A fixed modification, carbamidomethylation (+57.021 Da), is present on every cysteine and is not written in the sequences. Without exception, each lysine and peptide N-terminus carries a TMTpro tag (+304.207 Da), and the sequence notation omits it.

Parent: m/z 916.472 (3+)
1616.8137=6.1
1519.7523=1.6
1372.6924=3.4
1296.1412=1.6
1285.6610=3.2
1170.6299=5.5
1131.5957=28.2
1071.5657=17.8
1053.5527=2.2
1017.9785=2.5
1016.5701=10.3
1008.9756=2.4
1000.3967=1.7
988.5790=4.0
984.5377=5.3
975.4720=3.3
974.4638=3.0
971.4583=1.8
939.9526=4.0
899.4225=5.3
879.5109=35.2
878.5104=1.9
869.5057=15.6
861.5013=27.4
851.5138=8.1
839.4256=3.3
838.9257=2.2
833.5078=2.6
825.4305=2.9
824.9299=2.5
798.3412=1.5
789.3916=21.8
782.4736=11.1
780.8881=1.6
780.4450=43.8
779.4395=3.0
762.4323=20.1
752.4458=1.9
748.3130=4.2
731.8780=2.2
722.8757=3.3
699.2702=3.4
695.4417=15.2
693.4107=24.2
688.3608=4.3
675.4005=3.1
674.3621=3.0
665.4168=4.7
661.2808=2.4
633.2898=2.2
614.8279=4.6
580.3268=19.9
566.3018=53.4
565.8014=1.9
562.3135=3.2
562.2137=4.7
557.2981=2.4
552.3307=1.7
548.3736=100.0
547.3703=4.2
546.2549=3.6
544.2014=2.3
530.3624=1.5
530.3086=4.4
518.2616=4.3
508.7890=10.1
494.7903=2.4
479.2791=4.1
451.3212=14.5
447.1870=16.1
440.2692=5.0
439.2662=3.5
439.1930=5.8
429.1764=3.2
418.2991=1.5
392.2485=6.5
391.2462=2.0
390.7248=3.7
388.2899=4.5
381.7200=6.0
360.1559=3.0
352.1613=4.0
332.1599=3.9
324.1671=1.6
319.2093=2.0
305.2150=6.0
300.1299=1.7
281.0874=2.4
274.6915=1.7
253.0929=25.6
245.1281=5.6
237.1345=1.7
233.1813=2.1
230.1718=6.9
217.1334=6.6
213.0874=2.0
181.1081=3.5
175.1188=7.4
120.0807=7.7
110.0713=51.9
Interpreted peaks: 548.37 y2 | 566.30 b8 2+ | 110.07 Imm-H | 780.45 b5 | 879.51 b6 | 1131.60 b8 | 861.50 b6-H2O | 253.09 int HD | 693.41 b4 | 789.39 b12 2+ | 762.43 b5-H2O | 580.33 b3 | 1071.57 y7 | 447.19 int DPFS | 869.51 y5 | 695.44 y3 | 451.32 y1 | 782.47 y4 | 1016.57 b7 | 508.79 b7 2+ | 851.51 a6 | 120.08 Imm-F | 217.13 int PF-CO | 392.25 b1 | 1616.81 y12 | 305.22 intact tag | 439.19 int SVHD | 245.13 int PF | 1170.63 y8 | 984.54 y6 | 665.42 a4 | 614.83 b9 2+ | 688.36 b10 2+ | 479.28 b2 | 988.58 a7 | 352.16 int VHD | 939.95 b15 2+ | 332.16 int PFS | 546.25 int PFSDV | 1372.69 y10 | 839.43 b13 2+ 13C | 722.88 b11-H2O 2+ | 562.31 b3-H2O | 1285.66 y9 | 675.40 b4-H2O | 974.46 b16-H2O 2+ | 360.16 int DPF | 1017.98 b17-H2O 2+ | 557.30 b8-H2O 2+ | 633.29 int PFSDVS | 731.88 b11 2+ | 1053.55 y7-H2O | 838.93 b13 2+ | 213.09 int DP | 752.45 a5 | 274.69 y2 2+ | 552.33 a3 | 237.13 int VH | 1519.75 y11 | 324.17 int SVH | 530.36 y2-H2O
Possible sequences:
1) SSTISVHDPFSDVSDSSFPK (prob. 99%)
Modified residues: only the fixed ones
Elemental formula: C109[13C]14H189N25[15N]4O41
Theoretical neutral mass: 2746.3947 Da
Backbone bonds with an ion: 19 of 19
Protein: AT-rich interactive domain-containing protein 1B (ARID1B, Q8NFD5)
Protein positions: 1301-1320
Organism: Homo sapiens
Measured neutral mass: 2746.394 Da

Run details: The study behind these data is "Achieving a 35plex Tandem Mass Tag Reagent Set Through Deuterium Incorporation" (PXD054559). Source organism: Homo sapiens. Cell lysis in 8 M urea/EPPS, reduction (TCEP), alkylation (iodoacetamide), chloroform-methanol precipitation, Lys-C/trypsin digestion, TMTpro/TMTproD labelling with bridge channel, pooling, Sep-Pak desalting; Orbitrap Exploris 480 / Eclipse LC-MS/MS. Digested with trypsin. Peptide fragmentation: HCD.